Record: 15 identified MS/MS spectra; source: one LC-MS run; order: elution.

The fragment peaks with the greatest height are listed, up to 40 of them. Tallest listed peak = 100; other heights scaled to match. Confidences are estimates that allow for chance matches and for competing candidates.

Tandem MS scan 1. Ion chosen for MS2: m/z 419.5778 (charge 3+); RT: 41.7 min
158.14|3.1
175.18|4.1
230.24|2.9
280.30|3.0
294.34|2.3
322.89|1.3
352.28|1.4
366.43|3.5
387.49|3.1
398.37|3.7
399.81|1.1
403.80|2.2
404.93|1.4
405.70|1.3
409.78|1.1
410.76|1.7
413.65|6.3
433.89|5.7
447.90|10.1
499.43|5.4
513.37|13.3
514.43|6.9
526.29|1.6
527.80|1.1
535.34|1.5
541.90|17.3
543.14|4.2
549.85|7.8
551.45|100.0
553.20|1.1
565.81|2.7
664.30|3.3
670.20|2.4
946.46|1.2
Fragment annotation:
158.14	y1-17
175.18	y1
294.34	b1(2+)
366.43	b3(2+)
413.65	p-18(3+)
447.90	b4(2+)
513.37	b5(2+)
526.29	y4
541.90	b6(2+)
670.20	y6
Best hit: (tmt)-K(tmt)GSYMGR
Confidence: 99%
Alternatives: -

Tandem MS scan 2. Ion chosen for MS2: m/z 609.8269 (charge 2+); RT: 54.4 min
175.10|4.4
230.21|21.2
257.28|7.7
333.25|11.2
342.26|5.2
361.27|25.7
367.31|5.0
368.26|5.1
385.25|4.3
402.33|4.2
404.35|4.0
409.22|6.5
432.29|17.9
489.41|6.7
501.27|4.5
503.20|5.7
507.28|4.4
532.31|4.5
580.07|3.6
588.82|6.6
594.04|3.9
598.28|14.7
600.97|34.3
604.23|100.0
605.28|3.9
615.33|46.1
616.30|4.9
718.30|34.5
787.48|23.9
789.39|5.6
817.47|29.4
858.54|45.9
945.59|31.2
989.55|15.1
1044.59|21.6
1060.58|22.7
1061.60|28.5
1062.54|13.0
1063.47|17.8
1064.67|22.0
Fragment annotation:
175.10	y1
257.28	y2-17
333.25	a1
361.27	b1
402.33	y3
404.35	a2
432.29	b2
489.41	b3
501.27	y4
600.97	p-18(2+)
604.23	b4
605.28	b4 isotope
615.33	y5
616.30	y5 isotope
718.30	b5
787.48	y7
789.39	a6
817.47	b6
858.54	y8
945.59	b7
1044.59	b8
Best hit: (tmt)-MAGDNVQVR
Confidence: 99%
Alternatives: -

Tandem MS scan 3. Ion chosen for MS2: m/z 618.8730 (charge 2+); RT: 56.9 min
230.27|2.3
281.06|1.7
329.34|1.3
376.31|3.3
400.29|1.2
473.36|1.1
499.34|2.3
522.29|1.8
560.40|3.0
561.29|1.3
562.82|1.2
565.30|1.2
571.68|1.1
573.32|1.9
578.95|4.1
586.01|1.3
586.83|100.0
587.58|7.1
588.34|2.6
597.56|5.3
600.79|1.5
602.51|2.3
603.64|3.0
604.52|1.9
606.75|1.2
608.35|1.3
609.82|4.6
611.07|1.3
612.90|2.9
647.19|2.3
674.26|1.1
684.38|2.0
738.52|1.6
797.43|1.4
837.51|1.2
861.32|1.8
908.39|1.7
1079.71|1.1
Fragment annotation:
376.31	y1
499.34	b3
586.83	b4
609.82	p-18(2+)
Best hit: (tmt)-VAVSGM(ox)AK(tmt)
Confidence: 90%
Alternatives: -

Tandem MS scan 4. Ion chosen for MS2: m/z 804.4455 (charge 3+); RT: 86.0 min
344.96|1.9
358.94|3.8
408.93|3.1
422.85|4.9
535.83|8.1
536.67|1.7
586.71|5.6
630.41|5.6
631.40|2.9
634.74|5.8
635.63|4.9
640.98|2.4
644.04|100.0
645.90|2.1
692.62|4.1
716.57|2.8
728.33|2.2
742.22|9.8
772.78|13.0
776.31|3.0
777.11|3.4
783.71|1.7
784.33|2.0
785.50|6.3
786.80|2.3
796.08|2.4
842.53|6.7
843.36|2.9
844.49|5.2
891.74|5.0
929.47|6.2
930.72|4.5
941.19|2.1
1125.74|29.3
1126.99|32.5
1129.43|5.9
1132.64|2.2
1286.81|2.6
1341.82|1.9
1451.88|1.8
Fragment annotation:
358.94	b2(2+)
422.85	b3(2+)
535.83	b5(2+)
630.41	y6
631.40	y6 isotope
644.04	b7(2+)
692.62	b8(2+)
716.57	b2
728.33	y7-17
742.22	b9(2+)
784.33	y15(2+)
785.50	b10(2+)
842.53	y8
843.36	y8 isotope
844.49	b3
891.74	b12(2+)
929.47	y9
941.19	b13(2+)
1125.74	y11
1286.81	b7
1341.82	y13
Best hit: (tmt)-K(tmt)EQPETDPVSPDVLATAR
Confidence: 99%
Alternatives: -

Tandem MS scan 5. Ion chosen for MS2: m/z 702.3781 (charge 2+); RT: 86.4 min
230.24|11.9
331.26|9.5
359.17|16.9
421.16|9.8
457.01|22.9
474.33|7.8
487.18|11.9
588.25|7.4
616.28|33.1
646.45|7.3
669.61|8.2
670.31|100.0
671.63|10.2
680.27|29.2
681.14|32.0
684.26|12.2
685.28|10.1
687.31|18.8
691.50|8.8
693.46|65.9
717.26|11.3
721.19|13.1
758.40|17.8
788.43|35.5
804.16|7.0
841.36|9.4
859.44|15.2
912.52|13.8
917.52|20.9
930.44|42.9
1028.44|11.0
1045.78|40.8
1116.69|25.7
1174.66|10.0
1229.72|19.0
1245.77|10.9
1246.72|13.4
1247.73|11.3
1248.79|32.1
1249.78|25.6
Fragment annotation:
331.26	a1
359.17	b1
474.33	y3
487.18	b2
588.25	a3
616.28	b3
646.45	y5
670.31	b4-17
687.31	b4
693.46	p-18(2+)
717.26	y6
758.40	b5
788.43	y7
841.36	b6-18
859.44	b6
912.52	b7-18
917.52	y8
930.44	b7
1028.44	y9-17
1045.78	y9
1116.69	b8
1229.72	b9
Best hit: (tmt)-EQEAATAWLR
Confidence: 99%
Alternatives: -

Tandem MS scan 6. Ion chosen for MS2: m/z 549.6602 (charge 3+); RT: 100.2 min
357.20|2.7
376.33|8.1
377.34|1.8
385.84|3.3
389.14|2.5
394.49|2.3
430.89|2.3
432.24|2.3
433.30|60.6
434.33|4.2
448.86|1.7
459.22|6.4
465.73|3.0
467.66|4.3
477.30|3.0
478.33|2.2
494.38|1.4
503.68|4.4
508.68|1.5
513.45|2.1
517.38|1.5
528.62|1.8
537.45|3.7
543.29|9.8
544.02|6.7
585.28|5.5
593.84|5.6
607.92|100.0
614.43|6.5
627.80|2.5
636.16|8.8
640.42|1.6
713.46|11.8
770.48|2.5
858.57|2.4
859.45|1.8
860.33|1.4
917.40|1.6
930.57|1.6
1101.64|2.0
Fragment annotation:
376.33	y1
377.34	y1 isotope
385.84	b6(2+)
433.30	y2
434.33	y2 isotope
465.73	b7(2+)
467.66	y7(2+)
607.92	b10(2+)
614.43	b4
636.16	b11(2+)
713.46	b5
770.48	b6
930.57	b7
1101.64	b9
Best hit: (tmt)-TLGLVGC(cam)GNIGK(tmt)
Confidence: 99%
Alternatives: -

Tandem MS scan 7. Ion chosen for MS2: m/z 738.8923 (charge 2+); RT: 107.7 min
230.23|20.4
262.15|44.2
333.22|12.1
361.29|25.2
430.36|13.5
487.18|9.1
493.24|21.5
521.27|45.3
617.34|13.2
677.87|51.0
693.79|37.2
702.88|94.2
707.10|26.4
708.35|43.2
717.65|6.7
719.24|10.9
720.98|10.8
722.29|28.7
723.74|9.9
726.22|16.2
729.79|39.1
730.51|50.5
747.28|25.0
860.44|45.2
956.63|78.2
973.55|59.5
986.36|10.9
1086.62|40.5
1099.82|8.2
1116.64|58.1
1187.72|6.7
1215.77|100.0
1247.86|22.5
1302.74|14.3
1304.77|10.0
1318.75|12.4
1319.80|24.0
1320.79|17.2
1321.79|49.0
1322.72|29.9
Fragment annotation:
262.15	y2
333.22	a1
361.29	b1
430.36	y7(2+)
493.24	a2
521.27	b2
617.34	y5
729.79	p-18(2+)
730.51	y6
747.28	b4
860.44	b5
956.63	y8
973.55	b6
1086.62	b7
1116.64	y9
1187.72	a8
1215.77	b8
1302.74	b9
Best hit: (tmt)-MC(cam)PELLIESR
Confidence: 99%
Alternatives: -

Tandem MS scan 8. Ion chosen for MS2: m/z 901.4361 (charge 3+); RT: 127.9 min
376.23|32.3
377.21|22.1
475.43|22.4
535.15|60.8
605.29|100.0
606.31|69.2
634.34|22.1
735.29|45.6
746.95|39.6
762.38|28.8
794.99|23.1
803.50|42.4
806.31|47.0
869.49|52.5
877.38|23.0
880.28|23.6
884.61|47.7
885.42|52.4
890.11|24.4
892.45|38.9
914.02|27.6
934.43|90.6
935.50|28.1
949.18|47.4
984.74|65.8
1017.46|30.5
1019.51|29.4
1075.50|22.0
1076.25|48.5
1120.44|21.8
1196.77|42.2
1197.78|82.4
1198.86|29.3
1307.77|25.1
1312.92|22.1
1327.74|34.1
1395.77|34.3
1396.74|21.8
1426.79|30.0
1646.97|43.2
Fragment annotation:
535.15	y4
735.29	y6
746.95	b11(2+)
762.38	b4
803.50	b12(2+)
806.31	y7
877.38	y8
885.42	b13(2+)
934.43	y9
935.50	y9 isotope
949.18	b15(2+)
984.74	b16(2+)
1017.46	b7
1075.50	b18-18(2+)
1307.77	y12
1395.77	b10
1396.74	b10 isotope
Best hit: (tmt)-QFPC(cam)PSATYNPLYGAASLEAC(cam)R
Confidence: 90%
Alternatives: -

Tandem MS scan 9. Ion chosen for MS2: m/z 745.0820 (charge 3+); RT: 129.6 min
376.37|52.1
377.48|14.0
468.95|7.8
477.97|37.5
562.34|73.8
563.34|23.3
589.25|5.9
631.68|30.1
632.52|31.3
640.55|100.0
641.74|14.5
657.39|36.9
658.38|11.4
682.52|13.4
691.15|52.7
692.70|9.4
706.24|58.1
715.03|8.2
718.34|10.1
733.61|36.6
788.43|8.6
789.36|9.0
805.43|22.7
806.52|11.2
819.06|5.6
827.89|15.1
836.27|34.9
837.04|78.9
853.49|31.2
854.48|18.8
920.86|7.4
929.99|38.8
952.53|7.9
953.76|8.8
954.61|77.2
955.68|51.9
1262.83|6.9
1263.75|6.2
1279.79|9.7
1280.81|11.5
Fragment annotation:
376.37	y1
377.48	y1 isotope
468.95	b8-18(2+)
477.97	b8(2+)
562.34	y2
563.34	y2 isotope
632.52	b11-18(2+)
640.55	y8(2+)
657.39	b5
658.38	b5 isotope
691.15	y9(2+)
715.03	b12(2+)
788.43	y4-17
789.36	y11(2+)
805.43	y4
806.52	y4 isotope
827.89	b14-18(2+) or b14-17(2+)
836.27	b14(2+)
853.49	b7
854.48	b7 isotope
952.53	y5
954.61	b8
955.68	b8 isotope
Best hit: (tmt)-LVGGTPVTPETFNEWK(tmt)
Confidence: 99%
Alternatives: -

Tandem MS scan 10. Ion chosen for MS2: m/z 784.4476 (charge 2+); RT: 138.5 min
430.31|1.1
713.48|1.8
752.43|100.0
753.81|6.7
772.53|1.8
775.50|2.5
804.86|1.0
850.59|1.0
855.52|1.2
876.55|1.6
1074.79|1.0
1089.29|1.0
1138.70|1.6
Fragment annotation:
430.31	b2
713.48	b5
775.50	p-18(2+)
876.55	b6
Best hit: (tmt)-SIGLLYWM(ox)LAR
Confidence: 90%
Alternatives: -

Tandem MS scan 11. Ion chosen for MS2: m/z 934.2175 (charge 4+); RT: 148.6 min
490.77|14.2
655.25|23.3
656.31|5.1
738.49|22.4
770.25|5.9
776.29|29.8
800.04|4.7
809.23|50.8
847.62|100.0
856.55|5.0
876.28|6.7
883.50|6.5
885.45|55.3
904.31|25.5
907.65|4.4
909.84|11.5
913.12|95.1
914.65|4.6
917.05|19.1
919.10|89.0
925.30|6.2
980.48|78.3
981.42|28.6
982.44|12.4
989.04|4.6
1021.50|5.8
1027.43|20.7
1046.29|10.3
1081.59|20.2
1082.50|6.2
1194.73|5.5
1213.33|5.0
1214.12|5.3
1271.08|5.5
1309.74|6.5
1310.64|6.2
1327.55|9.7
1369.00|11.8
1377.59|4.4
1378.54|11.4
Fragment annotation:
490.77	y10(2+)
655.25	y7
656.31	y7 isotope
738.49	b17(3+)
770.25	y8
776.29	b18(3+)
809.23	b19(3+)
847.62	b20(3+)
883.50	y9
885.45	b21(3+)
919.10	b22(3+)
980.48	y10
981.42	y10 isotope
989.04	b24(3+)
1027.43	b25(3+)
1046.29	b26(3+)
1081.59	y11
1082.50	y11 isotope
1194.73	y12
1213.33	b19(2+)
1309.74	y13
1310.64	y13 isotope
1327.55	b21(2+)
1369.00	b22-18(2+)
Best hit: (tmt)-VQVTGTFFAQEADHWHELVDLTPLDGPGGPDR
Confidence: 90%
Alternatives: -

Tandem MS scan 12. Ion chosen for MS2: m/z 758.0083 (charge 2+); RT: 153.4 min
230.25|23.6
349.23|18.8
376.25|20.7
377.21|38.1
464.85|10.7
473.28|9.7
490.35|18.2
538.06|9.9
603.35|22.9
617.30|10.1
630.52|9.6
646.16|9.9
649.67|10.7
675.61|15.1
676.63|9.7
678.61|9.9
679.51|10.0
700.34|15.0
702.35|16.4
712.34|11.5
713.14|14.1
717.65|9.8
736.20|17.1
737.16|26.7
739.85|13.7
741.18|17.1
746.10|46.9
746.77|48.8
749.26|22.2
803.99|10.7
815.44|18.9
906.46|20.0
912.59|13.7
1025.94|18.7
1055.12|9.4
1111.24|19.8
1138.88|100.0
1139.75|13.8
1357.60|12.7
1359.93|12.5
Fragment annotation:
349.23	a1
376.25	y1
377.21	b1
464.85	y6(2+)
473.28	y2-17
490.35	y2
603.35	y3
700.34	b4
702.35	y4
749.26	p-18(2+)
815.44	y5
912.59	b6
1138.88	y8
Best hit: (tmt)-FPIILVLNK(tmt)
Confidence: 99%
Alternatives: -

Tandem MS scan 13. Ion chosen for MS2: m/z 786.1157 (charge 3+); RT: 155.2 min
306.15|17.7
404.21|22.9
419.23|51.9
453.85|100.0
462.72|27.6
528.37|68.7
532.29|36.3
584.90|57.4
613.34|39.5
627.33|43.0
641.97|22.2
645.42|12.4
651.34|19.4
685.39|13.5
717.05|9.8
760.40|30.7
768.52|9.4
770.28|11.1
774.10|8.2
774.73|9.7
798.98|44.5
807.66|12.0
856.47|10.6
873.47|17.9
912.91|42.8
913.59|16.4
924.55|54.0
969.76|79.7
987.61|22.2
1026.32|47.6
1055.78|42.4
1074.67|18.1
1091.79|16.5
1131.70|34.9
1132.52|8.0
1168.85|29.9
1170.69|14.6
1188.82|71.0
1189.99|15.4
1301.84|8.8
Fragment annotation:
306.15	y2
419.23	y3
532.29	y4
613.34	b10(2+)
627.33	b4
641.97	b11(2+)
645.42	y5
651.34	y12(2+)
685.39	b12(2+)
717.05	y13(2+)
760.40	y6
798.98	b14(2+)
873.47	y7
912.91	b16(2+)
924.55	b7
969.76	b17(2+)
987.61	y8
1026.32	b18(2+)
1055.78	b8
1074.67	y9
1091.79	b19(2+)
1131.70	y10
1132.52	y10 isotope
1168.85	b9
1170.69	y11-18
1188.82	y11
1189.99	y11 isotope
1301.84	y12
Best hit: (tmt)-VVAQPTVMIGGSNIDLLLMR
Confidence: 99%
Alternatives: -

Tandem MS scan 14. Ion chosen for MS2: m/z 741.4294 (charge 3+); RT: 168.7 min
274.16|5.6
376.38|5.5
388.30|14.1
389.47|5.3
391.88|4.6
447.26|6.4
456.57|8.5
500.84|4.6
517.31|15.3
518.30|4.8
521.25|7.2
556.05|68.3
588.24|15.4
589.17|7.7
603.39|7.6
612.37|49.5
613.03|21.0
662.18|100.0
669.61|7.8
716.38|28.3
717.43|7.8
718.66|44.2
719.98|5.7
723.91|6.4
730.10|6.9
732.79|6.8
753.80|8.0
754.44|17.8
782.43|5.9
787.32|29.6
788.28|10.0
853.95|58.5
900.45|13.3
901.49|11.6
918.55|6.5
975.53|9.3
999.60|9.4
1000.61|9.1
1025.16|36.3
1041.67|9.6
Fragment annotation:
274.16	y2
388.30	y3
389.47	y3 isotope
456.57	b7(2+)
517.31	y4
518.30	y4 isotope
556.05	b9(2+)
588.24	y5
589.17	y5 isotope
603.39	b10-18(2+)
612.37	b10(2+)
662.18	b11(2+)
669.61	b5
716.38	y6
717.43	y6 isotope
718.66	b12(2+)
753.80	b13(2+)
782.43	b6
787.32	y7
788.28	y7 isotope
853.95	b15(2+)
900.45	y8
975.53	b17(2+)
999.60	y9
Best hit: (tmt)-SPLAALEQAIVLAQAENVR
Confidence: 99%
Alternatives: -

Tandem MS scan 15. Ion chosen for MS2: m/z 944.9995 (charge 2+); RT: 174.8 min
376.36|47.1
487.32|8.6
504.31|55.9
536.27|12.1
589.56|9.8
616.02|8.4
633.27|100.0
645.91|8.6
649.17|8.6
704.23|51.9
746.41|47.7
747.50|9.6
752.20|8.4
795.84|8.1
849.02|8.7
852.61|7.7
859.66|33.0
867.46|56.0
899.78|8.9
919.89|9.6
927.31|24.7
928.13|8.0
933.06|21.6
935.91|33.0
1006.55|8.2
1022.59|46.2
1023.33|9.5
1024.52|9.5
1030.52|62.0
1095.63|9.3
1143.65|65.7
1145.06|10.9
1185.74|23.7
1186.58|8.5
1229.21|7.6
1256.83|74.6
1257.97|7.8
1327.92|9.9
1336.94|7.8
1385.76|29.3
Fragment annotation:
376.36	y1
487.32	y2-17
504.31	y2
633.27	b6 or y3
704.23	b7
746.41	y4
747.50	y4 isotope
859.66	y5
867.46	b8
935.91	p-18(2+)
1022.59	y6
1030.52	b9
1143.65	b10
1185.74	y7
1186.58	y7 isotope
1256.83	y8
1257.97	y8 isotope
1327.92	y9
1385.76	b12
Best hit: (ac)-AGLDYAAYYLLEQK(tmt)
Confidence: 99%
Alternatives: -

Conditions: The biological material was derived from Paratrimastix pyriformis. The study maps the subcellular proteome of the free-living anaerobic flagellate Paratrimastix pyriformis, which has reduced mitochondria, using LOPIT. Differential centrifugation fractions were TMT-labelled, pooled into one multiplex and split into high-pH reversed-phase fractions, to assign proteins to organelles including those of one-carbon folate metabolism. Sample conditions: material: cells; tmt channels: differential centrifugation subcellular fractions (LOPIT). Proteins were subjected to digestion with trypsin. Data were collected with CID fragmentation on Orbitrap Fusion. The fragment scans are low resolution (about ±0.5 m/z).